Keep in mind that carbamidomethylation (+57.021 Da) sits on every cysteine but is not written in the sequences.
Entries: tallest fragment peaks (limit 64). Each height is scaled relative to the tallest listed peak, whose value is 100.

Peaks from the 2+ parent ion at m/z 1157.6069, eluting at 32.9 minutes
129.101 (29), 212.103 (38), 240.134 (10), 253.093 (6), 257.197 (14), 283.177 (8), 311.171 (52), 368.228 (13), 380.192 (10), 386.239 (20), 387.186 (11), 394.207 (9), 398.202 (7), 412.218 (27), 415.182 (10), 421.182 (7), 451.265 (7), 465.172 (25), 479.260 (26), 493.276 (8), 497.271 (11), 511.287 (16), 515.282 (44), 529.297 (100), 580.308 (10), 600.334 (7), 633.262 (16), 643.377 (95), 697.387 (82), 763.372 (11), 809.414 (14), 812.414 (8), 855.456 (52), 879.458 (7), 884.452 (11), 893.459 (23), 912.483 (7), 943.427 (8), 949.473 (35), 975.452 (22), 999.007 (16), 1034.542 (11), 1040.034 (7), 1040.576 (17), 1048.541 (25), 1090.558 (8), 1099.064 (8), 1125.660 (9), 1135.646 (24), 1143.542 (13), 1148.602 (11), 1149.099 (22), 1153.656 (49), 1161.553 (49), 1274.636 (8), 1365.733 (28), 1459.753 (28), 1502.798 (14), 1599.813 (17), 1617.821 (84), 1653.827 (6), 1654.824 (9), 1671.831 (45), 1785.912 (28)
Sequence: KKEEKPN(deam)GKIPDHDPAPNVTV
Estimated confidence: secure
PTMs: deamidation on N7
Monoisotopic mass: 2313.1965 Da
Cleavages seen: 16 of 20
Taxon: Homo sapiens
Measured neutral mass: 2313.199 Da
Matched peaks: int(PN) 212.103; int(DH) 253.093; b2+ 257.197; int(PNV) 311.171; b3-H2O+ 368.228; int(PAPN) 380.192; b3+ 386.239; int(KEE) 387.186; int(KPN(deam)G) 398.202; int(PNVT) 412.218; int(HDPA) 421.182; int(PDHD) 465.172; int(PAPNV) 479.260; b4-H2O+ 497.271; y5-H2O+ 511.287; b4+ 515.282; y5+ 529.297; int(PAPNVT) 580.308; y6+ 600.334; int(PDHDPA) 633.262; b5+ 643.377; y7+ 697.387; b14++ 809.414; y8+ 812.414; b7+ 855.456; b16-H2O++ 884.452; b16++ 893.459; b8+ 912.483; y9+ 949.473; b18++ 999.007; b19-NH3++ 1040.034; b9+ 1040.576; b19++ 1048.541; b20-NH3++ 1090.558; b20++ 1099.064; a10+ 1125.660; b10-H2O+ 1135.646; y11-H2O+ 1143.542; p-H2O++ 1148.602; p-NH3++ 1149.099; b10+ 1153.656; y11+ 1161.553; y12+ 1274.636; b12+ 1365.733; y14+ 1459.753; b13+ 1502.798; b14-H2O+ 1599.813; b14+ 1617.821; y16-H2O+ 1653.827; y16-H2O+ iso1 1654.824; y16+ 1671.831; b16+ 1785.912

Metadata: Organism(s): Homo sapiens. Sample conditions: clinical group: histologically normal; time: fetal; material: liver; extract: basic reversed-phase peptide fractionation; method: basic reversed-phase fractionation, LTQ Orbitrap Elite; fraction: 06. Fragmentation method: HCD.